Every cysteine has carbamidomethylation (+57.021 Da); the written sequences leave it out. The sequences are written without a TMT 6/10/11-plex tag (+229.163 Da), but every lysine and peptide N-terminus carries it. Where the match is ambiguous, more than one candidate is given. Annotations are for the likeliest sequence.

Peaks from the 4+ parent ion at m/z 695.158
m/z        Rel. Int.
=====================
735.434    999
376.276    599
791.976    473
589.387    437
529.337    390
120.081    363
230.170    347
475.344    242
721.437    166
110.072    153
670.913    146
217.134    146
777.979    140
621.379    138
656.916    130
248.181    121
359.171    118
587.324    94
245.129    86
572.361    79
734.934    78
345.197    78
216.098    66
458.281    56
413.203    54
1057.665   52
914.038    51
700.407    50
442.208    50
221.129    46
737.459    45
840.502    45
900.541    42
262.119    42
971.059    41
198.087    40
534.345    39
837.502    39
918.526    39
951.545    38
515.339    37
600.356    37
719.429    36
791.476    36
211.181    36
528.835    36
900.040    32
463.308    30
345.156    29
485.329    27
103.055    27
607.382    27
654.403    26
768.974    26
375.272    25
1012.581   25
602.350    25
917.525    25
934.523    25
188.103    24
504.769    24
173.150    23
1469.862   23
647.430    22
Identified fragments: y(1) +K at 376.276, y(2) +V at 475.344, y(3) +N at 589.387, y(5) +TF at 837.502, y(6) +N at 951.545, b(1) +D at 345.197, b(2) +I at 458.281, b(3) +E at 587.324, b(4) +I at 700.407, b(5) +K at 1057.665, b(5)++ at 529.337, b(7)++ +PS at 621.379, b(8)++ +V at 670.913, b(9) +E at 1469.862, b(9)++ at 735.434, b(10)++ +L at 791.976, b(11)++ +P at 840.502, b(12)++ +F at 914.038, b(13)++ +N at 971.059, y(3)-NH3 at 572.361, y(4)-NH3 at 719.429, y(6)-NH3 at 934.523, b(14)-H2O++ at 1012.581, internal NT-CO at 188.103, internal NT-H2O at 198.087, internal NT at 216.098, internal PF-CO at 217.134, internal PF at 245.129, internal FN at 262.119, internal PFN at 359.171, internal PSVE at 413.203, imm(F) at 120.081, intact tag at 230.170
Candidates, best first:
1. DIEIKPSVELPFNTFNVK [very high]
Intensity explained: 77%
Taxon: Mus musculus
Order not shown by the fragments: P6-S7, T14-F15

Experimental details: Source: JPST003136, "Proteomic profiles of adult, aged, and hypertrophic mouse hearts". Sample from Mus musculus. Recorded for this sample: strain: C57BL/6J; material: heart left ventricle. Peptides were generated by digestion with trypsin. Note that the data were acquired on Q Exactive with HCD fragmentation.